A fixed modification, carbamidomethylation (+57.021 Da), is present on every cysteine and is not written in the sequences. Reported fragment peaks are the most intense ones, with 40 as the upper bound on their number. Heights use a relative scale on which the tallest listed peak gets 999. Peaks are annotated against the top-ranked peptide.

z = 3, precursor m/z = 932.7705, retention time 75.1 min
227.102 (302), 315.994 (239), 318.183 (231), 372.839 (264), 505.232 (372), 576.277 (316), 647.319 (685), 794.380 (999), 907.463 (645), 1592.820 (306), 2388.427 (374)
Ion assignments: y4 = 505.23, y5 +A = 576.28, y6 +A = 647.32, y7 +F = 794.38, y8 +L = 907.46, int PE = 227.10
Peptide call: SGQCYTTFIEDTPELFLFAASQDR
Certainty: 0.60
Also possible: something else, 0.40

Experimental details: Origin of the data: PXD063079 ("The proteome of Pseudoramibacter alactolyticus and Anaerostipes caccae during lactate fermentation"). Species listed for the study: Anaerostipes caccae and Pseudoramibacter alactolyticus. Experimental condition: material: cells; time: mid-exponential phase. Proteins were digested with trypsin. Acquisition: HCD on Q Exactive.